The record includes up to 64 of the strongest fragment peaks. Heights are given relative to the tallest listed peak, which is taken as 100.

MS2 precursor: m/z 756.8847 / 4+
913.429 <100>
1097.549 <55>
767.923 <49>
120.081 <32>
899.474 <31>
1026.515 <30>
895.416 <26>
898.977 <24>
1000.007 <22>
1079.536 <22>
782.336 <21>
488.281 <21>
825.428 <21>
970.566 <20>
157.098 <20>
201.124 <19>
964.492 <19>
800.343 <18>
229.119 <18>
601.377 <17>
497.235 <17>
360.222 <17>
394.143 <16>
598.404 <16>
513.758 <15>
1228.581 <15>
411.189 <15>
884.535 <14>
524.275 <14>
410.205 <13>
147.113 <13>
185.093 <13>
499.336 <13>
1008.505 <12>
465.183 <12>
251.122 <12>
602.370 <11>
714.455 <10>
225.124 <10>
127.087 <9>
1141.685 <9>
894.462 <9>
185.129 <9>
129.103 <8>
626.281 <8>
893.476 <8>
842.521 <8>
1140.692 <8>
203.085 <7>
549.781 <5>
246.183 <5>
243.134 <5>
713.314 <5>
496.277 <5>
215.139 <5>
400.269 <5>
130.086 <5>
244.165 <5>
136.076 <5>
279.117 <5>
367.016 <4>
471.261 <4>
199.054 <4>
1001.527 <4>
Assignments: 147.113 (y1); 244.165 (y2); 400.269 (y3); 499.336 (y4); 598.404 (y5); 884.535 (y9); 767.923 (y15++); 825.428 (y16++); 898.977 (y17++); 964.492 (y18++); 1000.007 (y19++); 185.093 (b2); 497.235 (b5); 713.314 (b7); 800.343 (b8); 913.429 (b9); 1026.515 (b10); 1097.549 (b11); 1228.581 (b12); 129.103 (y1-H2O); 130.086 (y1-NH3); 782.336 (b8-H2O); 895.416 (b9-H2O); 1008.505 (b10-H2O); 1079.536 (b11-H2O); 157.098 (a2); 185.129 (LA internal); 201.124 (SL internal); 203.085 (AM internal); 251.122 (MF-CO internal); 279.117 (MF internal); 394.143 (MFD internal); 410.205 (PPSQ internal); 465.183 (AMFD internal); 626.281 (PPSQSE internal); 120.081 (imm F); 899.474 (y17++ isotope)
Proposed peptides:
* SPPSQSESLLAMFDPLSSHEGASAVVRPK - 95%
Modifications: none
Precursor mass error: +2.5 ppm
Bonds covered: 16 of 28
Source protein: GTPase-activating protein and VPS9 domain-containing protein 1 (GAPVD1, Q14C86)
Position in protein: 816-844
Observed mass: 3023.510 Da
Residues whose order the peaks leave open: S1-P2, P3-Q5, S6-E7, P15-E20, G21-A24
Likely also present: ELEGLQQLLQNVK, 2+, precursor 756.43. Ions: 243.134 (b2); 246.183 (y2); 360.222 (y3); 488.281 (y4); 714.455 (y6); 970.566 (y8)

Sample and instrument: The sample comes from Homo sapiens. Precursor fragmentation: HCD.